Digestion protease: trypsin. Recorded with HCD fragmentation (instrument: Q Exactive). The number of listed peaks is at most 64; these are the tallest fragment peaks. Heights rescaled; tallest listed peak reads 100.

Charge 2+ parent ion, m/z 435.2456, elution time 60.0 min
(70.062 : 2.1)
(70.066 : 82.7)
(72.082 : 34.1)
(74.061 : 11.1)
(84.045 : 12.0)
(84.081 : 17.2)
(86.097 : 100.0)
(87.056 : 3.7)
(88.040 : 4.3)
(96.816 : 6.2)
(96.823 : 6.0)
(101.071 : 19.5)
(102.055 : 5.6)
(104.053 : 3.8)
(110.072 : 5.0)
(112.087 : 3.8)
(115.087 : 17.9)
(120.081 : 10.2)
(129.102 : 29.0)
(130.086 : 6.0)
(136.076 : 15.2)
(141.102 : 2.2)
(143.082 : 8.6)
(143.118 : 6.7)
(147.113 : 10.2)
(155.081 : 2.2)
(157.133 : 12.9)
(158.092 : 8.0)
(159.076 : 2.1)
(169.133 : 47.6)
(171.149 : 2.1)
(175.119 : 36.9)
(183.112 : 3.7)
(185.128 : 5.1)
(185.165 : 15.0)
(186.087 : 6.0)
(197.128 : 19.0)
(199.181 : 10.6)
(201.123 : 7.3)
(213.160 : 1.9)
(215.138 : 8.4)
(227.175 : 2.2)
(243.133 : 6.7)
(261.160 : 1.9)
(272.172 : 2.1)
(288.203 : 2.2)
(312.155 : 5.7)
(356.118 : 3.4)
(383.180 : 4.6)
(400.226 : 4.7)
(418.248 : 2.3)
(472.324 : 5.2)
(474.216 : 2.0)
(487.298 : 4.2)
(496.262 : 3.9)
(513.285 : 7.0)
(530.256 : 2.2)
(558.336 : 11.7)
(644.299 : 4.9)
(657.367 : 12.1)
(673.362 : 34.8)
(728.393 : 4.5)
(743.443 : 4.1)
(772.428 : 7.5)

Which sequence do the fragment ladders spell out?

The precursor m/z of 435.2456 at charge 2+ translates to a neutral mass of 868.477 Da.

y ladder (C-terminus first), start = water + proton (19.018):
y1 175.119: +156.101 = R
y2 288.203: +113.084 = L/I
y4 487.298: +199.095 = a gap that fits A + Q (order open)
y5 558.336: +71.038 = A
y6 673.362: +115.026 = D
y7 772.428: +99.066 = V
Spacing between the final y ion and MH+: 97.06 = P

The b ladder begins at 1.007 (a proton) and is read from the N-terminus:
b2 197.128: +196.121 = a gap that fits P + V (order open)
b3 312.155: +115.027 = D

These singly charged ions give only part of the sequence: PVDA<199.095>LR. L is written for L/I.

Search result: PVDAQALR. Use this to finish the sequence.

QA accounts for the 199.095 gap (calc. 199.096).
The whole peptide comes to 868.477 Da, against 868.477 measured.

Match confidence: 0.99
Identified fragments: 86.097 L/I immonium, 70.066 P immonium, 169.133 a2, 175.119 y1, 673.362 y6, 72.082 V immonium, 101.071 Q immonium, 197.128 b2, 157.133 int(AL-28), 84.045 Q-17 immonium, 558.336 y5, 158.092 y1-17, 772.428 y7, 312.155 b3, 185.128 int(AL), 88.040 D immonium, 487.298 y4, 112.087 R-17 immonium, 288.203 y2